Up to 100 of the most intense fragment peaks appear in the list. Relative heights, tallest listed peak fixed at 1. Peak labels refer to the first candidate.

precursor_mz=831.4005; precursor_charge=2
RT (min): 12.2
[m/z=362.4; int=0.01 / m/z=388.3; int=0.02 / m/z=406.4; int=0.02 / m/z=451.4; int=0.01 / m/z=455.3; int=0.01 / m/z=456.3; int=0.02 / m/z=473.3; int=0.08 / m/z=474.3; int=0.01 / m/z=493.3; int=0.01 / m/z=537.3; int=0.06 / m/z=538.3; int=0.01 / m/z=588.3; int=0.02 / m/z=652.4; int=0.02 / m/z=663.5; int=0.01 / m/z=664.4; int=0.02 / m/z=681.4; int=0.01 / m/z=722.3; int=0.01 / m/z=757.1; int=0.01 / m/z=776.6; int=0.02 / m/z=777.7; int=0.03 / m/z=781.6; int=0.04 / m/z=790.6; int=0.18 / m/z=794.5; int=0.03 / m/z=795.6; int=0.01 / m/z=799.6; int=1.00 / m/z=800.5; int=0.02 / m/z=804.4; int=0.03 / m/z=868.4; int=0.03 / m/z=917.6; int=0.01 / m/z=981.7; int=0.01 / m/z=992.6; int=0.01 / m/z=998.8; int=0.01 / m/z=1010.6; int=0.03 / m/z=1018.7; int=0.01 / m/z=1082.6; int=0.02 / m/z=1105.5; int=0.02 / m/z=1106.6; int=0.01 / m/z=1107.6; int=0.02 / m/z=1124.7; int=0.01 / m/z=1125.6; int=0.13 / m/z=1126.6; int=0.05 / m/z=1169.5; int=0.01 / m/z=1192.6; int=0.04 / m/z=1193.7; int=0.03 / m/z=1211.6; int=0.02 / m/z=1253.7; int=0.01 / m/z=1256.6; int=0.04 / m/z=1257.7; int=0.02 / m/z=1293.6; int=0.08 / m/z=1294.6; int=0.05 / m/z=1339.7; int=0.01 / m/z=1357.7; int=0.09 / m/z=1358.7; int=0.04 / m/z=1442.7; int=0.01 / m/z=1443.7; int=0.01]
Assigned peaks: y4+ = 537.3, y5+ = 652.4, y7+ = 868.4, y11+ = 1256.6, b5+ = 794.5, b7+ = 1010.6, b8+ = 1125.6, b9+ = 1253.7, b8-H2O+ = 1107.6, y4+ M+1 = 538.3, b5+ M+1 = 795.6, b8+ M+1 = 1126.6, y11+ M+1 = 1257.7
Hits:
* [+304.2054]-TSSTLSEDQM[+15.9949]SR: 0.99
Mass error: -1.0 ppm
Bond coverage: 5 of 11
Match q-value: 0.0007
Protein match: Phosphatidylinositol 3-kinase catalytic subunit type 3 (Pik3c3, O88763)
Stretches of unproven order: S2-L5, S6-E7, M10-R12

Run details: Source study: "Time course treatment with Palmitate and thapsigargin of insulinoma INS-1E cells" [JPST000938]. Sample from Rattus rattus. Recorded for this sample: material: INS-1E insulinoma cells; strain: INS-1E. Proteolysis was carried out with trypsin. Instrument used: LTQ Orbitrap Velos. Fragmentation used: CID. Low-resolution MS/MS; allow 0.5 m/z on fragment masses.